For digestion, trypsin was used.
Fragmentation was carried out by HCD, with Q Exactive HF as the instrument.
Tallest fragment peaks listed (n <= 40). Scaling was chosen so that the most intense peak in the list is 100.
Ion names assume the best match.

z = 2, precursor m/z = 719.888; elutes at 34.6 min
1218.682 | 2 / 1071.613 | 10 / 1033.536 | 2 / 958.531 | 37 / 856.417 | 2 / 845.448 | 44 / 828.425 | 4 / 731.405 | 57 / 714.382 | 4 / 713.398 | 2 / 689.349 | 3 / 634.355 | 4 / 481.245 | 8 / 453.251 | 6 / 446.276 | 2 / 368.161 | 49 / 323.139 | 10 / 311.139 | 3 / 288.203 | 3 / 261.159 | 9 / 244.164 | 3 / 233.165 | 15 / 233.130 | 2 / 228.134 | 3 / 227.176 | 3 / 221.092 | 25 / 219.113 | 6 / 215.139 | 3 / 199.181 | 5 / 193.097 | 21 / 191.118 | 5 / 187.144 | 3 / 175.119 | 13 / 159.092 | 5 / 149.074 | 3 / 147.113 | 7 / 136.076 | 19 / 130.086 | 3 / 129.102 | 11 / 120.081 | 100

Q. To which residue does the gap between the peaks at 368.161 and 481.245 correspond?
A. The gap amounts to 113.084; the matching residue is leucine or isoleucine (L/I) at residue mass 113.084.

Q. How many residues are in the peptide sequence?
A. It contains 13 residues.

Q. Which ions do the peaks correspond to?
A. 175.12 -> y1, 288.20 -> y2, 446.28 -> y4, 634.36 -> y6, 731.41 -> y7, 845.45 -> y8, 958.53 -> y9, 1071.61 -> y10, 1218.68 -> y11, 221.09 -> b2, 368.16 -> b3, 481.25 -> b4, 713.40 -> y7-H2O, 714.38 -> y7-NH3, 828.43 -> y8-NH3, 193.10 -> a2, 453.25 -> a4, 187.14 -> internal TI-CO, 199.18 -> internal II-CO, 215.14 -> internal TI, 227.18 -> internal II, 228.13 -> internal IN, 233.17 -> internal FI-CO, 261.16 -> internal FI, 311.14 -> internal YF, 120.08 -> Imm-F, 136.08 -> Imm-Y

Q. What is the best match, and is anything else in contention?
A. GYFIINPSTGTIR (confidence 99%)

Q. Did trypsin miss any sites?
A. No missed cleavages.

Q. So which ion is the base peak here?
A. The identity of the m/z 120.081 peak is Imm-F: the immonium ion of phenylalanine.

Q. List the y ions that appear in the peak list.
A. y1, y2, y4, y6, y7, y8, y9, y10 and y11.